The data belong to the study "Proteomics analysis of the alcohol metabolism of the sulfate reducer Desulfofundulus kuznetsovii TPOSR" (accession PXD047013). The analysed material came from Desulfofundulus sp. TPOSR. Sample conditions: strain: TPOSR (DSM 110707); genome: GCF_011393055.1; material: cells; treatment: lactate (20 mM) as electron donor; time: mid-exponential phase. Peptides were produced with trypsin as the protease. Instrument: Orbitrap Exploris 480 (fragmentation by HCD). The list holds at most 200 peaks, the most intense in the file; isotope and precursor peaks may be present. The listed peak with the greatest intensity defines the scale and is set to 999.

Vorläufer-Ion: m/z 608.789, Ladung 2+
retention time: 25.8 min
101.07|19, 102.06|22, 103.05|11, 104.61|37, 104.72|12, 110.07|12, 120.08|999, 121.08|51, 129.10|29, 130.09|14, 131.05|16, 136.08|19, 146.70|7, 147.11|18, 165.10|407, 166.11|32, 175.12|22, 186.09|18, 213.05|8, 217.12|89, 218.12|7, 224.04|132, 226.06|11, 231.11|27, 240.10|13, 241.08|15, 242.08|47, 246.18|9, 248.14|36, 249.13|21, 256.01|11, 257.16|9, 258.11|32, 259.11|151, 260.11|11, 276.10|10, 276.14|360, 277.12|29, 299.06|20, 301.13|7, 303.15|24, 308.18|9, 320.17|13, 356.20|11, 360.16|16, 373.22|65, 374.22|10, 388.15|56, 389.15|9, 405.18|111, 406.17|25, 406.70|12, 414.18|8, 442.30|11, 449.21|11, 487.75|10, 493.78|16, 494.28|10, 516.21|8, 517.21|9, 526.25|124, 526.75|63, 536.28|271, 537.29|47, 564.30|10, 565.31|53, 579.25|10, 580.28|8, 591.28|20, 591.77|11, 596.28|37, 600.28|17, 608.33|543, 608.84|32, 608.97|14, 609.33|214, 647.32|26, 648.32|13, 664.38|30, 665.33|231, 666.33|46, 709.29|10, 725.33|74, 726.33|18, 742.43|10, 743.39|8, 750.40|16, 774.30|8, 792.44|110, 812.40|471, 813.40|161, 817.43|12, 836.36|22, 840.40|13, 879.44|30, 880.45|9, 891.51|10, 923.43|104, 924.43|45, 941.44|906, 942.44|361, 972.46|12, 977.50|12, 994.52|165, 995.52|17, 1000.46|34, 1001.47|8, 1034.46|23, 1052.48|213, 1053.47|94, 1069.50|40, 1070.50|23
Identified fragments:
y2 217.12
y3 373.22
y4 536.28
y5 665.33
y6 812.40
y6++ 406.70
y7 941.44
y8 1069.50
b2 276.14
b3 405.18
b7 1000.46
y1-H2O 102.06
y3-NH3 356.20
y5-H2O 647.32
y7-H2O 923.43
y8-NH3 1052.48
y8-H2O++ 526.25
b2-NH3 259.11
b3-NH3 388.15
a2 248.14
a7 972.46
internal QE-H2O 240.10
internal EF-CO 249.13
internal QE 258.11
internal EF 277.12
internal YR 320.17
internal EYR 449.21
internal FEYR 596.28
imm(Q) 101.07
imm(F) 120.08
imm(Y) 136.08
imm(F) M+1 121.08
y2 M+1 218.12
b2-NH3 M+1 260.11
b3-NH3 M+1 389.15
y8-H2O++ M+1 526.75
y4 M+1 537.29
y5-H2O M+1 648.32
y5 M+1 666.33
y6 M+1 813.40
y7-H2O M+1 924.43
y7 M+1 942.44
y8-NH3 M+1 1053.47
y8 M+1 1070.50
Suggested sequence: FQEFEYRPT, high
PTMs: none
Formula: C57H77N13O17
Explained intensity: 68%
Bond coverage: 7 of 8
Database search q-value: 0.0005
From protein: Sporulation-control protein (SAMN02745219_00241, A0A1M6ARB1)
Position in protein: 163-171
Specificity: one end was not made by the enzyme